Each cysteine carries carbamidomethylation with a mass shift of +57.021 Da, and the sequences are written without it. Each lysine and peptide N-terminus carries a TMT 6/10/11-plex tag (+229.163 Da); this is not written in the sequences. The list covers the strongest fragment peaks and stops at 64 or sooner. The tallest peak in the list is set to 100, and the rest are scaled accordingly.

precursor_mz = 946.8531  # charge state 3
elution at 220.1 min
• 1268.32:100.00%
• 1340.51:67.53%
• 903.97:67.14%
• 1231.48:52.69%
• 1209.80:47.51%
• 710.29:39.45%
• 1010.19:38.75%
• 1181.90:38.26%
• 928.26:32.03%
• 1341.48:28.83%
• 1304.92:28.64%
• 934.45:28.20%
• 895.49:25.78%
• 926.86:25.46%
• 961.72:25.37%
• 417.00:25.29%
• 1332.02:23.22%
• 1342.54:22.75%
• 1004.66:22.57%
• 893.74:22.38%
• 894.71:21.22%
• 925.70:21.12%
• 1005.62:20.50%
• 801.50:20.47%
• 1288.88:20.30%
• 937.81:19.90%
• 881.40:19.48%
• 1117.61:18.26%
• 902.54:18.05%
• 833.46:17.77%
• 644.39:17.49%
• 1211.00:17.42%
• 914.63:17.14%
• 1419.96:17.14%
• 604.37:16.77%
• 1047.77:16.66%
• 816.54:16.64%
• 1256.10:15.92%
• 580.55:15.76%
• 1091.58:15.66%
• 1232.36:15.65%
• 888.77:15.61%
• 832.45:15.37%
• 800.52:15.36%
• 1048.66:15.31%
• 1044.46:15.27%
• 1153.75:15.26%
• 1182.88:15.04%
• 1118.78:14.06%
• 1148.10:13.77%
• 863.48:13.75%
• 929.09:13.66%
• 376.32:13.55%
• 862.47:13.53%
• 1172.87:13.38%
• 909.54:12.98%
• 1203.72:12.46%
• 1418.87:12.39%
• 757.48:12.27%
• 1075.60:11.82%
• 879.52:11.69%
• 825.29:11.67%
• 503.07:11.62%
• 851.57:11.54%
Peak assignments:
1075.60,y7
816.54,y12++
1256.10,y21++
851.57,b6
604.37,b10++
1268.32,b20++
833.46,b6-H2O
710.29,b12++ or y10++
1419.96,b12 or y10
Match: VNHALSEGLGVIACIGEKLDER (prob. 0.90)
Modifications: only the fixed ones; Calculated mass: 2837.5475 Da; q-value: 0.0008; Observed mass: 2837.537 Da; Stretches of unproven order: N2-S6, E7-G10, V11-I15, G16-D20, E21-R22

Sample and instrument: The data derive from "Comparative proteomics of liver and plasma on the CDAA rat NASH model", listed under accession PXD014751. The sample derives from Rattus norvegicus. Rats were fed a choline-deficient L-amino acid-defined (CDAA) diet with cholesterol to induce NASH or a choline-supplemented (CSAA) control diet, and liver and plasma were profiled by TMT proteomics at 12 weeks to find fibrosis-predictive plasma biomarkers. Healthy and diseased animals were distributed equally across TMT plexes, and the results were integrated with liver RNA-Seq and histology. Sample details: strain: Han Wistar (RjHan:WI); time: 12 weeks on diet; diet: CDAA and CSAA animals mixed in one TMT plex. Protease for the digest: trypsin. Setup: Orbitrap Fusion Lumos, CID. The fragment scans are low resolution (about ±0.5 m/z).